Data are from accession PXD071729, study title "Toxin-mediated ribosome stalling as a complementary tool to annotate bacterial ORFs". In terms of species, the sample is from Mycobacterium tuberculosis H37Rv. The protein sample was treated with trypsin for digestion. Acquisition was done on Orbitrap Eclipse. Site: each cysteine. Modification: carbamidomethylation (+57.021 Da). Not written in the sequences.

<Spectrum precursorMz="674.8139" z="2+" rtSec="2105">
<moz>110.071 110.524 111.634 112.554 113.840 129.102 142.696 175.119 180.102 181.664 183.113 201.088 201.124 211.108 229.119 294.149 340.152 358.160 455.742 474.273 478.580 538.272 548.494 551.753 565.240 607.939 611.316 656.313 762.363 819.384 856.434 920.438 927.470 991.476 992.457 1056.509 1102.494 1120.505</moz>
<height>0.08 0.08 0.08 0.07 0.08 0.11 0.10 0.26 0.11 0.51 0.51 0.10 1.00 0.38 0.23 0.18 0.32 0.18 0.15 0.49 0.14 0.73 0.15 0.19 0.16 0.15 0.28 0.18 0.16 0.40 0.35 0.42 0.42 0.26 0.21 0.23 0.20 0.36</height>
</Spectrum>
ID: EVEATGSHPFM[+15.9949]K
Probability correct: 99%
Also possible: none
Modifications: oxidation on M11 | Matched intensity: 68% | Bonds covered: 7 of 11 | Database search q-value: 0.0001 | Protein match: Replicative DNA helicase DnaB (dnaB, P9WMR3) | Location: 465-476 | Protein's organism: Mycobacterium tuberculosis | Measured neutral mass: 1347.613 Da
Explained peaks: 201.124 a2, 538.272 y4, 474.273 y4-CH4SO, 927.470 y9-CH4SO, 920.438 y8, 819.384 y7, 211.108 b2-H2O, 1120.505 y10, 856.434 y8-CH4SO, 340.152 b3-H2O, 991.476 y9, 1056.509 y10-CH4SO, 229.119 b2, 1102.494 y10-H2O, 551.753 y10-H2O++, 358.160 b3, 294.149 y2, 762.363 y6, 129.102 y1-H2O, 201.088 int. EA, 110.071 imm(H)